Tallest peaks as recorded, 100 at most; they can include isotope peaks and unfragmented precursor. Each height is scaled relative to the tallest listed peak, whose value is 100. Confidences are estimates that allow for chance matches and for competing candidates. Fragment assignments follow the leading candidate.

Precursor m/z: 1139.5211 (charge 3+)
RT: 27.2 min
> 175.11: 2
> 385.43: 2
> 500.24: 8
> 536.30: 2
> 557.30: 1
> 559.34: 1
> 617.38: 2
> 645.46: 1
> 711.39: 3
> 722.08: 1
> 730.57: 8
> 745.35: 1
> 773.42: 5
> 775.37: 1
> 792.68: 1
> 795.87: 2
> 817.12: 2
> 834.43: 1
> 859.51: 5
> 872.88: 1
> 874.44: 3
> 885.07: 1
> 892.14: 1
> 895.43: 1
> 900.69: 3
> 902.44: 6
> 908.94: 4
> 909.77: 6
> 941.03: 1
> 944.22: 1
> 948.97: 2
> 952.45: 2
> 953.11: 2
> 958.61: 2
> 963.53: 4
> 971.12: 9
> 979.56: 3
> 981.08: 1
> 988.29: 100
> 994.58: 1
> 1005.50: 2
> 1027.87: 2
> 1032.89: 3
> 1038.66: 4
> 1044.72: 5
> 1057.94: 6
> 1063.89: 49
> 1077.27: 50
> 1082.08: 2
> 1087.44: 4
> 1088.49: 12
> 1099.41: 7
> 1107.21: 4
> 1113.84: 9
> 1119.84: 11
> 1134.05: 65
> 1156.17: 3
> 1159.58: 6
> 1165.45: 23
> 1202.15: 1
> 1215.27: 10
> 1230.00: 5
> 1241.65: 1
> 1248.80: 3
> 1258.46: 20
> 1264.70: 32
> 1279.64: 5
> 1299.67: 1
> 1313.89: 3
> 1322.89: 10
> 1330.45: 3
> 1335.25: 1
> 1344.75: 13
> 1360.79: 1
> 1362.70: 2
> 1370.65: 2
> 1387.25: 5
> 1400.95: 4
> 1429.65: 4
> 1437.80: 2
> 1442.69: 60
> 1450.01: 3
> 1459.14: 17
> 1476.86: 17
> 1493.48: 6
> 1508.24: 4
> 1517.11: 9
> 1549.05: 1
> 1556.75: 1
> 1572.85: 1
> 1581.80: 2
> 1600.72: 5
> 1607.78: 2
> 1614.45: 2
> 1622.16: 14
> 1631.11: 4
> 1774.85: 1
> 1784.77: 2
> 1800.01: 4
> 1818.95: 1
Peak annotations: y1 = 175.11; y6 = 730.57; y7 = 859.51; y10 = 1264.70; y12 = 1476.86; y13²⁺ = 817.12; y15²⁺ = 908.94; y17²⁺ = 988.29; y21²⁺ = 1165.45; y22²⁺ = 1230.00; y23²⁺ = 1258.46; y24²⁺ = 1322.89; y25²⁺ = 1387.25; y27²⁺ = 1459.14; y28²⁺ = 1517.11; y29³⁺ = 1063.89; b4 = 500.24; b7 = 773.42; b8 = 902.44; b10 = 1088.49; b11 = 1159.58; b14 = 1442.69; b16 = 1600.72; b19²⁺ = 971.12; b21²⁺ = 1077.27; b23²⁺ = 1215.27; b24²⁺ = 1279.64; b26²⁺ = 1400.95; b28²⁺ = 1493.48; b30²⁺ = 1622.16; y11-NH3 = 1362.70; y15-NH3 = 1800.01; y21-H2O²⁺ = 1156.17; a8 = 874.44
Top candidate: LDRDGSEEGEAPADASPSRPDFEEEIGKQER (0.99)
Modified residues: none; Precursor mass error: +0.4 ppm; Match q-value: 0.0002; Measured neutral mass: 3415.541 Da

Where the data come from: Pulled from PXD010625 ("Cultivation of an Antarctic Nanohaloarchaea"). Experimental condition: run type: fraction series; organism: Candidatus Nanohaloarchaeum antarcticus with Halorubrum lacusprofundi (enrichment co-culture); material: cells (whole cell protein extract); extract: SDS-PAGE gel slice, in-gel trypsin digest; fraction: gel slice 95-175 kDa. Peptides were produced with trypsin as the protease. Measured on Orbitrap Fusion Lumos. Fragment tolerance: 0.5 m/z.